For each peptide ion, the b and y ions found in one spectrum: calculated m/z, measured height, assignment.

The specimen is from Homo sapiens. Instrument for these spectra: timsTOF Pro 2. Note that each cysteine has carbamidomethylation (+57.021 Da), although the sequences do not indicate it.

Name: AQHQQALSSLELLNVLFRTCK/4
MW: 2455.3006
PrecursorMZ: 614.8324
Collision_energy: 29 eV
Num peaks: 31
297.143 39 b5 2+
332.662 46 b6 2+
337.162 36 b3
389.204 26 b7 2+
432.720 23 b8 2+
462.260 49 y7 2+
465.220 25 b4
519.282 20 y8 2+
532.778 29 b10 2+
564.292 26 y4
575.824 52 y9 2+
593.279 25 b5
597.299 12 b11 2+
632.366 44 y10 2+
653.841 5 b12 2+
664.316 35 b6
696.887 100 y11 2+
711.361 42 y5
753.429 22 y12 2+
767.405 31 b14 2+
777.400 52 b7
796.945 27 y13 2+
824.445 19 y6
840.461 54 y14 2+
864.432 16 b8
897.003 26 y15 2+
923.513 16 y7
932.522 23 y16 2+
951.464 31 b9
1037.556 9 y8
1150.640 15 y9

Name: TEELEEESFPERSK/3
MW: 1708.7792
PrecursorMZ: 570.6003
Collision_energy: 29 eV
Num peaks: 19
231.098 27 b2
308.674 20 y5 2+
360.140 22 b3
390.246 17 y3
473.224 21 b4
519.289 19 y4
554.767 23 y9 2+
602.267 14 b5
616.341 100 y5
619.288 28 y10 2+
675.830 11 y11 2+
731.309 10 b6
740.352 23 y12 2+
763.410 12 y6
804.873 26 y13 2+
850.442 9 y7
860.352 2 b7
979.484 12 y8
1108.527 14 y9

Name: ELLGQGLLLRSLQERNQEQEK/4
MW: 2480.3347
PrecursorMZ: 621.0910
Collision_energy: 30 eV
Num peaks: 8
243.134 100 b2
356.218 88 b3
661.315 54 y5
694.842 49 y11 2+
829.434 46 y13 2+
1035.059 86 y17 2+
1063.569 99 y18 2+
1388.676 48 y11

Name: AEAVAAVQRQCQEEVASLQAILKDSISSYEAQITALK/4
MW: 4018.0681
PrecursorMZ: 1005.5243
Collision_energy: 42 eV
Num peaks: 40
272.124 53 b3
371.193 81 b4
432.282 69 y4
442.230 60 b5
513.267 65 b6
518.787 25 y9 2+
545.366 72 y5
592.796 49 b11 2+
605.819 63 y11 2+
612.335 40 b7
656.825 75 b12 2+
662.361 59 y12 2+
740.394 29 b8
744.461 46 y7
785.868 56 b14 2+
835.402 65 b15 2+
870.920 62 b16 2+
873.504 100 y8
914.436 45 b17 2+
940.522 50 y17 2+
970.978 65 b18 2+
976.041 36 y18 2+
1024.553 54 b10
1036.567 38 y9
1040.070 45 y19 2+
1096.612 47 y20 2+
1123.599 97 y10
1127.068 23 b21 2+
1140.128 27 y21 2+
1175.647 98 y22 2+
1183.610 5 b22 2+
1184.584 55 b11
1210.631 36 y11
1225.181 53 y23 2+
1289.702 70 y24 2+
1312.643 46 b12
1323.715 14 y12
1418.253 47 y26 2+
1448.745 39 b27 2+
1669.796 20 b15